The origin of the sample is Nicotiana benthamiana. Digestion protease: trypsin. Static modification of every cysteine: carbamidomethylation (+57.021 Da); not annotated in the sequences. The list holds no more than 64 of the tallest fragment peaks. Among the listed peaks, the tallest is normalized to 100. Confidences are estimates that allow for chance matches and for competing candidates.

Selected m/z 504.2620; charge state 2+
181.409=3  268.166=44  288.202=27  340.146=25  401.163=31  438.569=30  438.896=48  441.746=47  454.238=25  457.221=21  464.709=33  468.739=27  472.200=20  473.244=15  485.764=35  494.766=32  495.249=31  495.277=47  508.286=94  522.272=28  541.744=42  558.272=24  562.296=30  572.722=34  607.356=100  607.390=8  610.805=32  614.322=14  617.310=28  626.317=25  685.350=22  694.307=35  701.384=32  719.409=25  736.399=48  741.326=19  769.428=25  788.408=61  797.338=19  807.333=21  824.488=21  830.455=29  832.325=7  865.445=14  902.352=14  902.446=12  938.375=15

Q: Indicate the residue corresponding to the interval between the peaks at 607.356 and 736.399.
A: The two peaks differ by 129.043; this matches glutamate (E), residue mass 129.043.

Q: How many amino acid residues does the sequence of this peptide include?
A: The peptide is 9 residues long.

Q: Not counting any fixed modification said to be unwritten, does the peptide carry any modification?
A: The answer is no.

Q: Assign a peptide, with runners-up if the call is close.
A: AAEEVIYGR, confident

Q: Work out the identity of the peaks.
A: 401.163 -> b4, 468.739 -> y8^2, 495.249 -> prec-H2O^2, 508.286 -> y4, 607.356 -> y5, 736.399 -> y6, 865.445 -> y7

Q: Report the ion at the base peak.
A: You are looking at y5 at m/z 607.356, which corresponds to the last 5 residues (VIYGR), charge 1+.

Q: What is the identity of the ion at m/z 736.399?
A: What appears at m/z 736.399 is y6, namely the last 6 residues (EVIYGR), charge 1+.